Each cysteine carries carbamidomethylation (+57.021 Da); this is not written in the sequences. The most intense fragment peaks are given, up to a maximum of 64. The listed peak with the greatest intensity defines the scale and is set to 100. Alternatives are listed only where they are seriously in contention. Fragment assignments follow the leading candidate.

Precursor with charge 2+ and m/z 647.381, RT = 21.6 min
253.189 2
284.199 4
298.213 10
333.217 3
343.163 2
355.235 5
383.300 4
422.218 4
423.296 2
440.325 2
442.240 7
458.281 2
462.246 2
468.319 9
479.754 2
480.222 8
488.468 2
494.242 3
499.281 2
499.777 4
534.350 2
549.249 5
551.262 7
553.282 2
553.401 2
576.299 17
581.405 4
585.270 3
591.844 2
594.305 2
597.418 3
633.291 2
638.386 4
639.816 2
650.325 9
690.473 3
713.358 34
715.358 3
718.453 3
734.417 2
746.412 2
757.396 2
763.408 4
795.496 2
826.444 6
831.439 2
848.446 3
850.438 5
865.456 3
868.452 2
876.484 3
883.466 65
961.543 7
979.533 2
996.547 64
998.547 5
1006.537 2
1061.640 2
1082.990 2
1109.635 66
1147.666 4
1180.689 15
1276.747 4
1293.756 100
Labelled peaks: [(1293.76, "parent"), (1109.64, "y10"), (883.47, "y8"), (996.55, "y9"), (713.36, "y6"), (576.30, "y5"), (1180.69, "y11"), (298.21, "b3"), (468.32, "b5"), (480.22, "internal-HNEV"), (961.54, "b9"), (442.24, "y8^2+"), (826.44, "y7"), (355.24, "internal-AILG"), (581.41, "b6"), (422.22, "internal-GIHN"), (1147.67, "b11"), (284.20, "internal-ILG"), (638.39, "parent-H2O^2+"), (333.22, "y3"), (718.45, "b7"), (690.47, "a7"), (865.46, "y8-H2O"), (440.33, "a5"), (979.53, "y9-NH3"), (343.16, "internal-NEV")]
Sequence: LAILGIHNEVSK (99%)
Molecular formula: C58H100N16O17
Bond coverage: 9 of 11

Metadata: The sample under study is from Homo sapiens. Peptides were generated by digestion with trypsin. The spectra were recorded on maXis.